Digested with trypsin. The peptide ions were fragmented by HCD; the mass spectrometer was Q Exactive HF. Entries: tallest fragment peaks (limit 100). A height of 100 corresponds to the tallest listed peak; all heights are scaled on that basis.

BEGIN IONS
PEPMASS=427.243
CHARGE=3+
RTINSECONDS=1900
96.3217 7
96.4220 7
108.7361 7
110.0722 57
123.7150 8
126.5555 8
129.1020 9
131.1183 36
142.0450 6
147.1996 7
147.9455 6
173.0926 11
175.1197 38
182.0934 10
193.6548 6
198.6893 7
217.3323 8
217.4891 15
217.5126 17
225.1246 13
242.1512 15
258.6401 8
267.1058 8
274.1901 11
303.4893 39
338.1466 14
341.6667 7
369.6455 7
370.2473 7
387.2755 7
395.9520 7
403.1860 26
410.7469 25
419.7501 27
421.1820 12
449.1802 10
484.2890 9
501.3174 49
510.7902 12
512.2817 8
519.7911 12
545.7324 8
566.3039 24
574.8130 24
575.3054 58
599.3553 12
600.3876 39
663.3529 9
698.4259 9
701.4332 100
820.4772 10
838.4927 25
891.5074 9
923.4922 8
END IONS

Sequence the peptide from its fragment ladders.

The neutral mass calculated from the precursor m/z 427.243 and charge 3+ is 1278.707 Da.

y series, read from the C-terminus, starting from water plus a proton (19.018):
y1 175.1197: +156.1019 = R
y2 274.1901: +99.0704 = V
y3 387.2755: +113.0854 = L/I
y4 501.3174: +114.0419 = N
y5 600.3876: +99.0702 = V
y6 701.4332: +101.0456 = T
y7 838.4927: +137.0595 = H
What is left from the last y ion to MH+: 441.22 = residues left unassigned

Result: (441.22 Da)HTVNLVR, incomplete where a mass is shown. Any L could be I.

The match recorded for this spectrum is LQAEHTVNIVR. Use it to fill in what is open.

441.22 Da is LQAE, whose residues add up to 441.222.
Whole peptide: calculated 1278.704 Da, measured 1278.707.

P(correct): 0.99
Assigned peaks:
immonium H	110.0722
y1	175.1197
b2-NH3	225.1246
b2	242.1512
y2	274.1901
internal-AEH	338.1466
y3-NH3	370.2473
y3	387.2755
y7-H2O^2	410.7469
y7^2	419.7501
y4-NH3	484.2890
y4	501.3174
y9-H2O^2	510.7902
y9^2	519.7911
y10-H2O^2	574.8130
y10-NH3^2	575.3054
y5	600.3876
y6	701.4332
y7-H2O	820.4772
y7	838.4927